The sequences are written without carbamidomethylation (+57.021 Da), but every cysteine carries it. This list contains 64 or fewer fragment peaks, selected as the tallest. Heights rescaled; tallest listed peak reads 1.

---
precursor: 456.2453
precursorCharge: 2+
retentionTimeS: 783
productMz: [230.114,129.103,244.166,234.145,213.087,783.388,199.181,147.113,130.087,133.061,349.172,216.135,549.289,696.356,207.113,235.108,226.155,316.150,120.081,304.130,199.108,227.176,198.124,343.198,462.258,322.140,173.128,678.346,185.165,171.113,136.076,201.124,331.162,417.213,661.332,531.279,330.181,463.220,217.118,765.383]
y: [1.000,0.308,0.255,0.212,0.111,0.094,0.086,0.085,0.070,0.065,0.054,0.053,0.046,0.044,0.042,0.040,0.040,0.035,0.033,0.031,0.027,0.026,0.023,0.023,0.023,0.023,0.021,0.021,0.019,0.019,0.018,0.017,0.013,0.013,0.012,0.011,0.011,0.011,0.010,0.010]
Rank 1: KSFSLDSK
Est. probability: 99%
Modifications: none
Chemical formula: C40H66N10O14
Backbone bonds with an ion: 7 of 7
Ions assigned: 147.113: y1 | 234.145: y2 | 349.172: y3 | 462.258: y4 | 549.289: y5 | 696.356: y6 | 783.388: y7 | 216.135: b2 | 678.346: b6 | 765.383: b7 | 129.103: y1-H2O | 130.087: y1-NH3 | 217.118: y2-NH3 | 331.162: y3-H2O | 531.279: y5-H2O | 198.124: b2-H2O | 199.108: b2-NH3 | 304.130: int SFS-H2O | 316.150: int SLD | 322.140: int SFS | 463.220: int FSLD | 120.081: imm. F

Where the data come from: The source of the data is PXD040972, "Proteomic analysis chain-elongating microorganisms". Conditions of this sample: organism: Clostridium kluyveri-dominated enrichment culture; material: cell pellet; medium: mineral medium. For digestion, trypsin was used. Precursors were fragmented using HCD; instrument: Q Exactive.